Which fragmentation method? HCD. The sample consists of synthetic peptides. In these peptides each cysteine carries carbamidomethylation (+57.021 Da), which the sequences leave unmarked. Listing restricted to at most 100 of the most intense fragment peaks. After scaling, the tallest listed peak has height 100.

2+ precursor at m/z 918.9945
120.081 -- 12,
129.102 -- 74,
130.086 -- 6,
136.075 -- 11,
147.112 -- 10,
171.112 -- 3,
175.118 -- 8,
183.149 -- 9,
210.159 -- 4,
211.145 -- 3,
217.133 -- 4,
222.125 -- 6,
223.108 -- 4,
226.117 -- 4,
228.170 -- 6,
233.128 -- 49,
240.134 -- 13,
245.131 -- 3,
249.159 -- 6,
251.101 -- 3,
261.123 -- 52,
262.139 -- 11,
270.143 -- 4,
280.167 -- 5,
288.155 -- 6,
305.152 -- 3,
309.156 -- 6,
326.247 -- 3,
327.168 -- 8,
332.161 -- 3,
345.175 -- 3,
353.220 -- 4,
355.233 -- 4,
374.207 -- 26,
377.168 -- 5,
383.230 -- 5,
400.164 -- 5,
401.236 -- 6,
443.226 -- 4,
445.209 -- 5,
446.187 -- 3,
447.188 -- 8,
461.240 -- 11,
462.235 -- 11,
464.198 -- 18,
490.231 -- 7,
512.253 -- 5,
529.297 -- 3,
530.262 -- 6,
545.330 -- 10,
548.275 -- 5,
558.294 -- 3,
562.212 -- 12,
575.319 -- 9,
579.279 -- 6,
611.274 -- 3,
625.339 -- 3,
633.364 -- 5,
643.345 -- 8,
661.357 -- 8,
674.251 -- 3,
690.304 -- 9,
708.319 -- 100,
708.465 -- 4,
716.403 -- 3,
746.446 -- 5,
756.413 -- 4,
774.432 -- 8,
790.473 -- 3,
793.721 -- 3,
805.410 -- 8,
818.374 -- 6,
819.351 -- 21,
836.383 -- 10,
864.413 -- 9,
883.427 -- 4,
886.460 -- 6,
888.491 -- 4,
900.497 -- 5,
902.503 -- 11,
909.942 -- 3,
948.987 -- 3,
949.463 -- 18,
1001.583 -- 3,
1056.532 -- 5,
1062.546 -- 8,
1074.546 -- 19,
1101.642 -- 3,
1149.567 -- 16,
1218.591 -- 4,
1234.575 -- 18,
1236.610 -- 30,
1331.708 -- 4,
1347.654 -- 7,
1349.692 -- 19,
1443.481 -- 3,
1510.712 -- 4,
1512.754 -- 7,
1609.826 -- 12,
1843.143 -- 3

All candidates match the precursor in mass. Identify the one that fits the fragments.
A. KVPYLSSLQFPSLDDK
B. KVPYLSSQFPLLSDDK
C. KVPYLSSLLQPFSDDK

Best fit: C
Matching the b and y ions to the spectrum gives 12 for A, 12 for B and 16 for C.

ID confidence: near certain
Fragment ions: 120.081 = imm F | 129.102 = y1-H2O | 130.086 = y1-NH3 | 136.075 = imm Y | 147.112 = y1 | 210.159 = b2-H2O | 211.145 = b2-NH3 | 228.170 = b2 | 262.139 = y2 | 270.143 = int(LSS-H2O) | 288.155 = int(LSS) | 332.161 = int(PFS) | 355.233 = int(LLQ) | 374.207 = int(PYL) | 377.168 = y3 | 401.236 = int(LSSL) | 446.187 = y4-H2O | 447.188 = int(PFSD) | 461.240 = int(PYLS) | 464.198 = y4 | 548.275 = int(PYLSS) | 562.212 = int(PFSDD) | 611.274 = y5 | 661.357 = int(PYLSSL) | 690.304 = y6-H2O | 708.319 = y6 | 805.410 = y14++ | 818.374 = y7-H2O | 819.351 = y7-NH3 | 836.383 = y7 | 949.463 = y8 | 1062.546 = y9 | 1149.567 = y10 | 1218.591 = y11-H2O | 1236.610 = y11 | 1349.692 = y12 | 1512.754 = y13 | 1609.826 = y14